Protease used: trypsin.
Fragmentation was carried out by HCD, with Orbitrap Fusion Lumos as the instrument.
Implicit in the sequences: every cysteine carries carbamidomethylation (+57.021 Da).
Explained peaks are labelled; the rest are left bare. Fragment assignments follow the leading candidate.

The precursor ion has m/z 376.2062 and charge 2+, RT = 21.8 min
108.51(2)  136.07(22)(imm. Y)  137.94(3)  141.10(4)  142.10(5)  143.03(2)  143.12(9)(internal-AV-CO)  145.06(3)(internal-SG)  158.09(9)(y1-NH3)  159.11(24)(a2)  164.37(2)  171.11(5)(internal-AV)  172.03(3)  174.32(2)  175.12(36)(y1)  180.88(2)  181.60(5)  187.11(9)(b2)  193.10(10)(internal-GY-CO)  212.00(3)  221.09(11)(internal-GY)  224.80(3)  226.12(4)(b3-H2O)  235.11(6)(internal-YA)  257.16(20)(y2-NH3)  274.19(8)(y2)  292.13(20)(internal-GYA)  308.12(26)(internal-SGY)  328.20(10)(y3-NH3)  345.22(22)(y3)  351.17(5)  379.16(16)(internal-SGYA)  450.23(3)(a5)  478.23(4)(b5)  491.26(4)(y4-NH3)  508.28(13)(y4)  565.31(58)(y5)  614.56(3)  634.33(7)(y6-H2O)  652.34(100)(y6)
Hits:
1) VSGYAVR - 99%
Molecular formula: C33H54N10O10
Theoretical neutral mass: 750.4024 Da
Precursor error: -6.1 ppm
Explained intensity: 91%
Cleavages seen: 6 of 6
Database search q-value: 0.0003
Precursor neutral mass: 750.398 Da
Order not shown by the fragments: none